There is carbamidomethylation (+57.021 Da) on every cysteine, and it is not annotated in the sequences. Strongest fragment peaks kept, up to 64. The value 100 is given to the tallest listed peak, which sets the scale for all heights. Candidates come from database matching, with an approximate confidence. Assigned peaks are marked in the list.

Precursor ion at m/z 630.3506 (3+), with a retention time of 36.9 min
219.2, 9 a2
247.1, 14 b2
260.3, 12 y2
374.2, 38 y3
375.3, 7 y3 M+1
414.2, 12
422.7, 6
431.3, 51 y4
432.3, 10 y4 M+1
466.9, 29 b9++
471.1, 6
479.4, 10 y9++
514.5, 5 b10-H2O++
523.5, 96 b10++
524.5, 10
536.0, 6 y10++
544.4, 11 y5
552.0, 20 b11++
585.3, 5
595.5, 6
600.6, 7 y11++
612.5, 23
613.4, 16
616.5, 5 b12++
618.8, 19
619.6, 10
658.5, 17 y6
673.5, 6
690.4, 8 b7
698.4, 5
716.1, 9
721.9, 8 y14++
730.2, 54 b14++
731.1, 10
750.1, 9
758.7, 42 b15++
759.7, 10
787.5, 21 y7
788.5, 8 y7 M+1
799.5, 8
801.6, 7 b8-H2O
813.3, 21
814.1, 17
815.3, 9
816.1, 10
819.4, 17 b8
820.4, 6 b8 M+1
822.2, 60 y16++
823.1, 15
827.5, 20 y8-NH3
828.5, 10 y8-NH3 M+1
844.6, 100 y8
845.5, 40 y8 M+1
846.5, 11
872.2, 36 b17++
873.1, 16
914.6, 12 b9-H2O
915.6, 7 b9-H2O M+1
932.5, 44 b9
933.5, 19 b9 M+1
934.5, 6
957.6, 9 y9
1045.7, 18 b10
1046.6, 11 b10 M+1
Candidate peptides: {"FVSLTAAELLGENIGNLK": "secure"}
Mods: none; Molecular formula: C85H141N21O27; Monoisotopic mass: 1888.0306 Da; Share of listed intensity explained: 77%; Bonds covered: 13 of 17; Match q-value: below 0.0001; Protein match: Acetate kinase (ackA, A0AAC9QVB0); Species: Eubacterium limosum; Neutral mass: 1888.030 Da; Residues the ladder does not order: F1-V2, S3-L4, T5-A7

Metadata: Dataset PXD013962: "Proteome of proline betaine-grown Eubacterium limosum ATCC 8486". The origin of the sample is Eubacterium limosum. Protease: trypsin. The spectra were recorded on Orbitrap Fusion. Low-resolution MS/MS; allow 0.5 m/z on fragment masses.